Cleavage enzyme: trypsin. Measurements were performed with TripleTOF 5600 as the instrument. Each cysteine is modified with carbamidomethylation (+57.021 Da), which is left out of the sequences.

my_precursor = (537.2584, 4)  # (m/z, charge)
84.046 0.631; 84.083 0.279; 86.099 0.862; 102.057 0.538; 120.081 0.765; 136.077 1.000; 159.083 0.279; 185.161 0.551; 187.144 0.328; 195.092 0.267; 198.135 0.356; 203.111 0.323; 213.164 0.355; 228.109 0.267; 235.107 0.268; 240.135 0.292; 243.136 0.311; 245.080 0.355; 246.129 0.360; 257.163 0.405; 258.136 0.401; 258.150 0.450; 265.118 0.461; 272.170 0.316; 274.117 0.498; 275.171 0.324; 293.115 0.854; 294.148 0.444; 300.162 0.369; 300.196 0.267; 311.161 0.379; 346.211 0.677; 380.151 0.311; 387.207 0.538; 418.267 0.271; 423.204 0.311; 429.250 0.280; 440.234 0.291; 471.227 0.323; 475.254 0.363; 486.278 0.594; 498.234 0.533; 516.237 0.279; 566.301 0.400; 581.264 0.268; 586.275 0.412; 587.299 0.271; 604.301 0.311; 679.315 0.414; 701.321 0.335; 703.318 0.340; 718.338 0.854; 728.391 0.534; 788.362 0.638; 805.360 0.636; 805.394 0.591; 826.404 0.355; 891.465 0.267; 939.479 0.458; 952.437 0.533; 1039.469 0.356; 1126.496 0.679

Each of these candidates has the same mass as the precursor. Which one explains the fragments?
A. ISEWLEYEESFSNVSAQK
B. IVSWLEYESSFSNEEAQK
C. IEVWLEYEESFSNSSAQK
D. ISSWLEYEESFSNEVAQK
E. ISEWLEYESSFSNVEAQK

Select B (IVSWLEYESSFSNEEAQK). Matched ions (b and y): 3 for A, 14 for B, 4 for C, 2 for D and 4 for E.

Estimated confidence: 0.99
Identified fragments: imm. L/I at 86.099, imm. F at 120.081, imm. Y at 136.077, b(2) at 213.164, y(2)-H2O at 257.163, y(2)-NH3 at 258.150, y(2) at 275.171, b(3) at 300.196, y(3) at 346.211, y(4) at 475.254, b(4) at 486.278, y(5)-H2O at 586.275, y(5) at 604.301, y(6)-NH3 at 701.321, y(6) at 718.338, b(6) at 728.391, y(7) at 805.360, b(7) at 891.465, y(8) at 952.437, y(9) at 1039.469, y(10) at 1126.496